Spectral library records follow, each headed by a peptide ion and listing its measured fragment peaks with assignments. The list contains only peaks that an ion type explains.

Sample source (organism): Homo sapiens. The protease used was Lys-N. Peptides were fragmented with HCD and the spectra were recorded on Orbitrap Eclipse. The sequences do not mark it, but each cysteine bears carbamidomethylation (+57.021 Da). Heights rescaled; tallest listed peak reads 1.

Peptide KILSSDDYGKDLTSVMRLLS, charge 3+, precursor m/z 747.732
<pre>
136.076; 0.30 = immonium Y
186.124; 0.14 = GK internal
201.124; 0.10 = y2-H2O
224.177; 0.10 = b2-H2O
225.160; 0.11 = b2-NH3
242.186; 0.12 = b2
355.270; 0.13 = b3
405.122; 0.08 = SSDD internal
488.318; 0.09 = y4
611.799; 0.30 = b11++
619.361; 0.33 = y5
660.371; 0.08 = y12++
668.337; 0.12 = b12++
668.841; 0.17 = b12++ M+1
718.424; 0.27 = y6
741.898; 0.21 = y13++
742.050; 0.14 = precursor-NH3+++
759.387; 0.22 = b7
799.413; 0.10 = y14++
805.457; 0.78 = y7
891.440; 0.14 = y16-H2O++
900.445; 0.23 = y16++
906.501; 0.98 = y8
922.453; 0.15 = b8
943.967; 0.56 = y17++
979.474; 0.19 = b9
991.499; 0.18 = y18-H2O++
1000.503; 1.00 = y18++
1019.592; 0.48 = y9
1057.057; 0.41 = y19++
1134.619; 0.65 = y10
1319.730; 0.28 = y12
1482.800; 0.11 = y13
</pre>
Match confidence: very strong

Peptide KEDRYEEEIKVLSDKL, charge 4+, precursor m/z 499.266
<pre>
132.102; 0.65 = y1
136.076; 0.56 = immonium Y
260.198; 0.38 = y2
313.150; 0.29 = SDK-H2O internal
331.160; 0.38 = SDK internal
444.242; 0.24 = y4-H2O
462.256; 1.00 = y4
495.007; 0.45 = precursor-NH3++++
495.261; 0.73 = precursor-NH3++++ M+1
531.723; 0.96 = b8-NH3++
540.234; 0.84 = b8++
557.327; 0.21 = y5-H2O
575.344; 0.80 = y5
579.642; 0.19 = y14+++
596.780; 0.77 = b9++
622.651; 0.41 = y15+++
660.822; 0.37 = b10++
674.414; 0.54 = y6
701.847; 0.25 = b11-NH3++
950.424; 0.24 = b7
1062.436; 0.69 = b8-NH3
1079.462; 0.85 = b8
1175.529; 0.39 = b9-NH3
1192.540; 0.43 = b9
</pre>
Match confidence: very strong